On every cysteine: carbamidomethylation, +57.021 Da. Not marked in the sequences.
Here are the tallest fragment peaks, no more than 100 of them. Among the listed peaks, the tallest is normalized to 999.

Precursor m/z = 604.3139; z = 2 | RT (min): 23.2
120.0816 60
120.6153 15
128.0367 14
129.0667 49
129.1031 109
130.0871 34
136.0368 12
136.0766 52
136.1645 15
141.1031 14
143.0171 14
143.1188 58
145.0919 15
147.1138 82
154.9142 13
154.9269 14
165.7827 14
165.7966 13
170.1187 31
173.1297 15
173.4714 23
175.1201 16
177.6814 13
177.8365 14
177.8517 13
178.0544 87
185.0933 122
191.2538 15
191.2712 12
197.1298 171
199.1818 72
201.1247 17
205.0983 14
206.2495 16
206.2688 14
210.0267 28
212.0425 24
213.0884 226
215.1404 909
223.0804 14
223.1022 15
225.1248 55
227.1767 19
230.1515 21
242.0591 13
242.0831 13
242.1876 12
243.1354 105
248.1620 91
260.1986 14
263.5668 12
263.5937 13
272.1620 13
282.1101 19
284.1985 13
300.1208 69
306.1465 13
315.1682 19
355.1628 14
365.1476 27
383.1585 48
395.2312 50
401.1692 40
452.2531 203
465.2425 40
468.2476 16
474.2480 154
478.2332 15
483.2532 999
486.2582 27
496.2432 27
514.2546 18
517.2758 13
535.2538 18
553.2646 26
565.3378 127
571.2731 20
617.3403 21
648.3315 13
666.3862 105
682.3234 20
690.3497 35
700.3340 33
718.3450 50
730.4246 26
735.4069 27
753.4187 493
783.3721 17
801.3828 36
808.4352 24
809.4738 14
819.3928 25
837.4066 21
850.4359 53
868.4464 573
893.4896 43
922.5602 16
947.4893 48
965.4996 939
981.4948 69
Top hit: EIPDSTLGFTK
Match probability: 0.99
Formula: C54H86N12O19; Mass error: +0.0 ppm; Backbone bonds with an ion: 9 of 10; Precursor neutral mass: 1206.613 Da; Residues the ladder does not order: E1-I2
Assigned peaks:
147.1138  y1 +K
248.1620  y2 +T
395.2312  y3 +F
452.2531  y4 +G
565.3378  y5 +L
666.3862  y6 +T
753.4187  y7 +S
868.4464  y8 +D
965.4996  y9 +P
483.2532  y9++
243.1354  b2 +EI
129.1031  y1-H2O
130.0871  y1-NH3
230.1515  y2-H2O
735.4069  y7-H2O
850.4359  y8-H2O
947.4893  y9-H2O
474.2480  y9-H2O++
225.1248  b2-H2O
215.1404  a2
185.0933  internal PD-CO
205.0983  internal GF
213.0884  internal PD
272.1620  internal TLG
282.1101  internal PDS-H2O
300.1208  internal PDS
306.1465  internal GFT
401.1692  internal PDST
514.2546  internal PDSTL
571.2731  internal PDSTLG
120.0816  imm F

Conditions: Source species: Candidatus Kuenenia stuttgartensis. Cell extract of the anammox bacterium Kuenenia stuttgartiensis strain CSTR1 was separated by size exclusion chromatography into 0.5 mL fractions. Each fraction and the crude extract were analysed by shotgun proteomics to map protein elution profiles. Sample details: run type: fraction series; strain: CSTR1; material: cell extract; extract: size exclusion fraction F3 (0.5 mL); fraction: F3. Enzymatic digestion was performed using trypsin. Instrument used: Orbitrap Fusion. Fragmentation used: HCD.